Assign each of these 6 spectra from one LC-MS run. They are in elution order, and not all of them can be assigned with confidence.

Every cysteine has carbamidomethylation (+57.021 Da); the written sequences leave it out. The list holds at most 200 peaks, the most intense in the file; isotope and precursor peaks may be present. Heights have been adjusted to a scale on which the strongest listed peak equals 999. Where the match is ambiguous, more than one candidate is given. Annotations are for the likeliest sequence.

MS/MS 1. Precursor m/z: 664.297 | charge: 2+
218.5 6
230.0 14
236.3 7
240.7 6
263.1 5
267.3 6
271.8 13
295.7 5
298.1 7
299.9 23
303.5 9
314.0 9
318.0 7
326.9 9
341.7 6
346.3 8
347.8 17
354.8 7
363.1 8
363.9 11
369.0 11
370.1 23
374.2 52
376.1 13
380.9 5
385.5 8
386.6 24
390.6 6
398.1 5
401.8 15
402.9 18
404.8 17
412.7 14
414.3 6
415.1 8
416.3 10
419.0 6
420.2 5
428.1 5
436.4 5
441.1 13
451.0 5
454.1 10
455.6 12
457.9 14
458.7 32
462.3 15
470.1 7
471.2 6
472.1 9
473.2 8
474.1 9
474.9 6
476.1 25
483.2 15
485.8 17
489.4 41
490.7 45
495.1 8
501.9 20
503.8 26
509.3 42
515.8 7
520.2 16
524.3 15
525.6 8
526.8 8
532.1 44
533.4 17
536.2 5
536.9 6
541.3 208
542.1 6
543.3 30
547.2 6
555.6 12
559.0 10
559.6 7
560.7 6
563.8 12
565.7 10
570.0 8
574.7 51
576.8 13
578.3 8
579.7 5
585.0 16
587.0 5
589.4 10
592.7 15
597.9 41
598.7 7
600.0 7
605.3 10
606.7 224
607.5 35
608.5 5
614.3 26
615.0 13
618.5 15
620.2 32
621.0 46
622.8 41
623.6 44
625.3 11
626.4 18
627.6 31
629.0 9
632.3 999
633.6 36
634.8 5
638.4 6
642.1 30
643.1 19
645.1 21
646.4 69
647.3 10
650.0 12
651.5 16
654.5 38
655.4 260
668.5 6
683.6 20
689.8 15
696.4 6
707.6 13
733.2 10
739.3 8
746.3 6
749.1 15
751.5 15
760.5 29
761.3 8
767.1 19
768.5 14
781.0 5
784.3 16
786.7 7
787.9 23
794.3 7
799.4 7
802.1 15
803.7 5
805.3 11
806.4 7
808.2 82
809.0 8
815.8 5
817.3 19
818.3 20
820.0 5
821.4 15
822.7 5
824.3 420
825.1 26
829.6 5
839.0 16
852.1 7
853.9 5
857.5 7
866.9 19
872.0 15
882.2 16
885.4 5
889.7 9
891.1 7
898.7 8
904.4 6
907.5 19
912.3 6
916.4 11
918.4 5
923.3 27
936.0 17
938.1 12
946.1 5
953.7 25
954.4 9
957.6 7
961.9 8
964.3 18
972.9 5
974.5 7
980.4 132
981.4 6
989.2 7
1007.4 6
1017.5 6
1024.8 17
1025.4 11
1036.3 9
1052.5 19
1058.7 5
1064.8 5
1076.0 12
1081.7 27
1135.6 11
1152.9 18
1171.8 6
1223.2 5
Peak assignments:
| m/z | ion |
|---|---|
| 824.3 | y7 |
| 655.4 | p-H2O 2+ |
| 606.7 | y11 2+ |
| 541.3 | y10 2+ |
| 980.4 | y9 |
| 374.2 | y3 |
| 490.7 | y9 2+ |
| 489.4 | y4 |
| 620.2 | y5 |
| 543.3 | b6-H2O |
| 1081.7 | y10 |
| 825.1 | y7 isotope |
| 476.1 | a5 |
| 981.4 | y9 isotope |
Peptide: DMTGVGM[+15.9949]MDAKR (80%) or DMTGVGMM[+15.9949]DAKR (20%)
Same sequence; the site is what is uncertain.

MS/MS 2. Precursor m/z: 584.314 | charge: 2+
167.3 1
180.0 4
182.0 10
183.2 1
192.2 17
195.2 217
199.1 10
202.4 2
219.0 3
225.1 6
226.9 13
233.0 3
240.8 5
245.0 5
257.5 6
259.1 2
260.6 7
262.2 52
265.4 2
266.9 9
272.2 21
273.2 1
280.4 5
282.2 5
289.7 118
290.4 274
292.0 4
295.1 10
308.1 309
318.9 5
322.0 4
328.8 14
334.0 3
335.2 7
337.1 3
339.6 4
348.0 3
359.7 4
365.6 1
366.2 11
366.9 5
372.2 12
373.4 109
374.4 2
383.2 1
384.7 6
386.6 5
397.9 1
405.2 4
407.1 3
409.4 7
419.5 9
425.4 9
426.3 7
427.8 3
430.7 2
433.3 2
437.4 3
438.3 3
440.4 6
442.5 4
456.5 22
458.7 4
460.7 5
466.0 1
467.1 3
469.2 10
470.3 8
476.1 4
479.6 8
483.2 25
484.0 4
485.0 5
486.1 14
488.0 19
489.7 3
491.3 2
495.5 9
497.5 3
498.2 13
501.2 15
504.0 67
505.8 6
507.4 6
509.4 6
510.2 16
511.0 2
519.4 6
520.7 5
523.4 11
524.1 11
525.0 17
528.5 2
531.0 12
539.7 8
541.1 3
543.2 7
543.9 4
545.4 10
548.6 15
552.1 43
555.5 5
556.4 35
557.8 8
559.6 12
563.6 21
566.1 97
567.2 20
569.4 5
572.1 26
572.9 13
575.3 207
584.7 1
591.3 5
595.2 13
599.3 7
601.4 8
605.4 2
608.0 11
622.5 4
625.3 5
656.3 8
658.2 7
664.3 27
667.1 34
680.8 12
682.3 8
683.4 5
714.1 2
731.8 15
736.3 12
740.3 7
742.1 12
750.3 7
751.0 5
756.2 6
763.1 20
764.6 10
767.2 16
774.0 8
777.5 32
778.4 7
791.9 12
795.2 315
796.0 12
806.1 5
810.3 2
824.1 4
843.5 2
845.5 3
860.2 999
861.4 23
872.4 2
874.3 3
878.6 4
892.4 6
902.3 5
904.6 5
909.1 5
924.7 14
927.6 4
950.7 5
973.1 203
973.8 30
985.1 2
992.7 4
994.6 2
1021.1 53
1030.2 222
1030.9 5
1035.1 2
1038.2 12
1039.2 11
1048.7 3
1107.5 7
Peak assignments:
| m/z | ion |
|---|---|
| 860.2 | y7 |
| 795.2 | b7 |
| 308.1 | b3 |
| 1030.2 | y9 |
| 195.2 | b2 |
| 575.3 | p-H2O 2+ |
| 973.1 | y8 |
| 289.7 | b3-H2O |
| 504.0 | b5 |
| 1021.1 | b9 |
| 667.1 | b6 |
| 664.3 | y5 |
| 483.2 | y4-H2O |
| 861.4 | y7 isotope |
| 763.1 | y6 |
| 796.0 | b7 isotope |
Peptide: HGLPVYQPEK (99%)

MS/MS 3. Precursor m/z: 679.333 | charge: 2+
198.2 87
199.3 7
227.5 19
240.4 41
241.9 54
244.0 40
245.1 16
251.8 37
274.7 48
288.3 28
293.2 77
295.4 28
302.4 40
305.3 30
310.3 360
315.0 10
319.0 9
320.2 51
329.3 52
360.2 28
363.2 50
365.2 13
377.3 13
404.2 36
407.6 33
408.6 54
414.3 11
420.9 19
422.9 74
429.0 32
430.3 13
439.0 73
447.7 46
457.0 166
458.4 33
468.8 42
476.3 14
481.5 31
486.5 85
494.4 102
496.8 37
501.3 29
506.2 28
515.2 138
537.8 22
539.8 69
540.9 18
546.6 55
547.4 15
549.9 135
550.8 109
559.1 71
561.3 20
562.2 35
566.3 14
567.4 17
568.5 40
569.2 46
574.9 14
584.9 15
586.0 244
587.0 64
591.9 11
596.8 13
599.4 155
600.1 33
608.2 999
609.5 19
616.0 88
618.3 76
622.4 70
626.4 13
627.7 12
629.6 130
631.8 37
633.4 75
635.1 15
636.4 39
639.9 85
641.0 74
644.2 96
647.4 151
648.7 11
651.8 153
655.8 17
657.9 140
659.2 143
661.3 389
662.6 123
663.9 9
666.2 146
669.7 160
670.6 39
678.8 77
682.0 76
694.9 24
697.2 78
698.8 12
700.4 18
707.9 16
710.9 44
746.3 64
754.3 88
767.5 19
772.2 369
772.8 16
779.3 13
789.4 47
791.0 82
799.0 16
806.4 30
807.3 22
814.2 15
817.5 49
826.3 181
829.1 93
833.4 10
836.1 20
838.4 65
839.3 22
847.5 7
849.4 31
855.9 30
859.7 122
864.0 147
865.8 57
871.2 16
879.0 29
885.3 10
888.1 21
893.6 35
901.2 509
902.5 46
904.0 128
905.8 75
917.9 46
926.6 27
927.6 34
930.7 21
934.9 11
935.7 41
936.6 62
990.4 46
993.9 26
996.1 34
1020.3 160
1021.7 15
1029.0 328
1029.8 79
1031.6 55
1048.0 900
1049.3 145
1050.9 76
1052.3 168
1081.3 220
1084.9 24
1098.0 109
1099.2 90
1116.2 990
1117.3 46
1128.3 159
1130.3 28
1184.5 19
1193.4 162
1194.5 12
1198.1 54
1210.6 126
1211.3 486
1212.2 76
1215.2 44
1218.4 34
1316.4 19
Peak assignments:
| m/z | ion |
|---|---|
| 608.2 | y10 2+ |
| 1116.2 | y9 |
| 1048.0 | b10 |
| 901.2 | y7 |
| 1211.3 | b11 |
| 772.2 | y6 |
| 310.3 | y2 |
| 586.0 | b6 |
| 457.0 | b5 |
| 1193.4 | b11-H2O |
| 1020.3 | a10 |
| 864.0 | b8 |
| 515.2 | y8 2+ |
| 1212.2 | b11 isotope |
| 439.0 | b5-H2O |
| 587.0 | b6 isotope |
| 241.9 | b3 |
| 1117.3 | y9 isotope |
| 429.0 | a5 |
| 1194.5 | b11-H2O isotope |
Peptide: AAVSQEMM[+15.9949]ALYK (85%) or AAVSQEM[+15.9949]MALYK (15%)
Same sequence; the site is what is uncertain.

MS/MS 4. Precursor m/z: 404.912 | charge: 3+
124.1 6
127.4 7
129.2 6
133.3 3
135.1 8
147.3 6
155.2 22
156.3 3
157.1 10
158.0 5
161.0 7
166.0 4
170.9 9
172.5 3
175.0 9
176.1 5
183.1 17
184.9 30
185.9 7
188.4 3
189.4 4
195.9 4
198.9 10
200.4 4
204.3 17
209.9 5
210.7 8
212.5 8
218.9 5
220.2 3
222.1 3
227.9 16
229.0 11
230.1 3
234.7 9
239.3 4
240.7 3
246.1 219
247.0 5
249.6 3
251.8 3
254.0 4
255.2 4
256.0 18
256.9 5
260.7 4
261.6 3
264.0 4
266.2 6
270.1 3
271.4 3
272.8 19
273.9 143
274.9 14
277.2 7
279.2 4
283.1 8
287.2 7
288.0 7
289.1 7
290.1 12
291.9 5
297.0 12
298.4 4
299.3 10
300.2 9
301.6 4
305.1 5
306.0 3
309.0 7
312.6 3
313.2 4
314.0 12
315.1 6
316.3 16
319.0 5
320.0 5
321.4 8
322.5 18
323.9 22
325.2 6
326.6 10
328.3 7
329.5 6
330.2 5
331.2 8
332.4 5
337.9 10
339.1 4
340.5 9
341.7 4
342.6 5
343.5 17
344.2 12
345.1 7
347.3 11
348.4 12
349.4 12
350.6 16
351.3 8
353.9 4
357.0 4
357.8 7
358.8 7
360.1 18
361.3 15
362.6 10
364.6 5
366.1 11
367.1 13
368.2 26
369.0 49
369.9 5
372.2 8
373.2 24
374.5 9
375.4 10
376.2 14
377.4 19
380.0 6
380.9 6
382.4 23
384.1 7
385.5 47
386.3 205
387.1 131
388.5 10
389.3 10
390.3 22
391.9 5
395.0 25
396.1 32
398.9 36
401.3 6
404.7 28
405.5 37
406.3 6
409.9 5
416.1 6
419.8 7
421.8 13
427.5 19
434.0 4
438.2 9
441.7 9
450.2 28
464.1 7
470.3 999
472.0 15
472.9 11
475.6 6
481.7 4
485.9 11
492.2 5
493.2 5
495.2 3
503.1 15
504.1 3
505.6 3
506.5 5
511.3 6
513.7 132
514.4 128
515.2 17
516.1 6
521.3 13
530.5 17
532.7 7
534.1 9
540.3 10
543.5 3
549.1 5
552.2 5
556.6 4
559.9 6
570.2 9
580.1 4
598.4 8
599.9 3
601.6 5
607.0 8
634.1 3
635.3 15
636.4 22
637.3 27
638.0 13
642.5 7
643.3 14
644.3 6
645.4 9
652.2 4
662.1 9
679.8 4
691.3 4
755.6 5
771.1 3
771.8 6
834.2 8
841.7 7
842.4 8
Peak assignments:
| m/z | ion |
|---|---|
| 470.3 | y8 2+ |
| 246.1 | a2 |
| 386.3 | y6 2+ |
| 273.9 | b2 |
Peptide: CLPAKLELLR (90%)

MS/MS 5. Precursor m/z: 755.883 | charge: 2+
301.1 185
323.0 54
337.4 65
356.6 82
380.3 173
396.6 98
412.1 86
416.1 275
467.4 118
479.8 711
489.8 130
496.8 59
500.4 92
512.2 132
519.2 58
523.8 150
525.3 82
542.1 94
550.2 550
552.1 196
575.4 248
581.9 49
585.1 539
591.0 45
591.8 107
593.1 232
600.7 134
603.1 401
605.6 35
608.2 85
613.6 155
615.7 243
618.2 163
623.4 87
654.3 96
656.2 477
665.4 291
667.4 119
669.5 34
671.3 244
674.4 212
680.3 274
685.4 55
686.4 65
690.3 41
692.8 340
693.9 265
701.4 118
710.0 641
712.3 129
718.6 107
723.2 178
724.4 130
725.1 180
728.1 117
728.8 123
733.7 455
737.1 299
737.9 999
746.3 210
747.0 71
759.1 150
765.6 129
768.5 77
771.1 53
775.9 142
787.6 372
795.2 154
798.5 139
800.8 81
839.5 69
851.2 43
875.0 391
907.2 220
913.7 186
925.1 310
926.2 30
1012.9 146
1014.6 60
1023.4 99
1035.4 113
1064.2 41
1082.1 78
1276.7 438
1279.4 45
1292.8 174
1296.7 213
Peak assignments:
| m/z | ion |
|---|---|
| 479.8 | y4 |
| 585.1 | b6-H2O |
| 603.1 | b6 |
| 593.1 | y5 |
| 795.2 | y7 |
| 512.2 | y9 2+ |
| 1023.4 | y9 |
| 1279.4 | y12-NH3 |
Peptide: TLSSVDLAMIDM[+15.9949]AK (95%)

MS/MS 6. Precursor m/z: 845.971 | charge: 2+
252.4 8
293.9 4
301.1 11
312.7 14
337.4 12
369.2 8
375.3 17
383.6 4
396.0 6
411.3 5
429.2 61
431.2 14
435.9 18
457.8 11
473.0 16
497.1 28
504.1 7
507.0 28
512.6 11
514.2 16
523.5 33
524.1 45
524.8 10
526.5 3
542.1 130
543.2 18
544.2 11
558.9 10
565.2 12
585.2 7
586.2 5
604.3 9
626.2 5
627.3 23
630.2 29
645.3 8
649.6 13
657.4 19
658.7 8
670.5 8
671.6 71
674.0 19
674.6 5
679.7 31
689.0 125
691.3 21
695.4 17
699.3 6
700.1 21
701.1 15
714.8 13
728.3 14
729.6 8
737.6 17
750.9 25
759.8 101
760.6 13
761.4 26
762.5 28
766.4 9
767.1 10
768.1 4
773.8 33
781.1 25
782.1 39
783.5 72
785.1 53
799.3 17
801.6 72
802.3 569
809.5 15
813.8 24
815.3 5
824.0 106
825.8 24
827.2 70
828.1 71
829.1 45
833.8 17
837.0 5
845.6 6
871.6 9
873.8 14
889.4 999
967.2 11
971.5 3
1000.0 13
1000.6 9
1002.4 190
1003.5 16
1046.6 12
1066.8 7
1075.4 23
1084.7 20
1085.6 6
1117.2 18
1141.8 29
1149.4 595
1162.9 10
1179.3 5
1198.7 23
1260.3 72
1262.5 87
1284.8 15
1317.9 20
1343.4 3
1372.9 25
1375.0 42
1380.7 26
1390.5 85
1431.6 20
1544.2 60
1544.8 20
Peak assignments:
| m/z | ion |
|---|---|
| 889.4 | y9 |
| 1149.4 | y11 |
| 802.3 | b7 |
| 1002.4 | y10 |
| 542.1 | b5 |
| 689.0 | b6 |
| 759.8 | y14 2+ |
| 1262.5 | y12 |
| 1390.5 | y13 |
| 429.2 | b4 |
| 785.1 | b7-NH3 |
| 524.1 | b5-H2O |
| 627.3 | y7-H2O |
| 1431.6 | b14 |
| 543.2 | b5 isotope |
| 1003.5 | y10 isotope |
Peptide: TAQQLFIPM[+15.9949]TIGGGIK (99%)

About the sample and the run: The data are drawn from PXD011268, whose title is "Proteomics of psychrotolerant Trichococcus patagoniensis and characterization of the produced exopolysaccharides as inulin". Biological source: Trichococcus patagoniensis. Conditions of this sample: strain: DSM 18806T; material: cells; treatment: growth at 30 °C; extract: French press lysate, in-gel tryptic digest; fraction: gel slice c. Proteolysis was carried out with trypsin. Run on LTQ Orbitrap, fragmented with CID. Fragment tolerance: 0.5 m/z.